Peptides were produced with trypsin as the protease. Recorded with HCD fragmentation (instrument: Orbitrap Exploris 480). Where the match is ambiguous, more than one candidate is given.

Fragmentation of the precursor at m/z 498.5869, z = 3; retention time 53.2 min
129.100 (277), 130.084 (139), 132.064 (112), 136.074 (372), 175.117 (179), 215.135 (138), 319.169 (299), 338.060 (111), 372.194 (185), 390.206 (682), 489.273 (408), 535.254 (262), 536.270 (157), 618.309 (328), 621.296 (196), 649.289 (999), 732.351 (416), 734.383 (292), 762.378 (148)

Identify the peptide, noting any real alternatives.
1. RTGGYNINEVAGSR, probability 0.99

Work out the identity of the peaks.
175.117 is y1, 319.169 is y3, 390.206 is y4, 489.273 is y5, 618.309 is y6, 732.351 is y7, 372.194 is b4, 535.254 is b5, 649.289 is b6, 762.378 is b7, 734.383 is a7, 136.074 is immonium Y

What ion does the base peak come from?
For m/z 649.289, the assignment is b6: the first 6 residues (RTGGYN), charge 1+.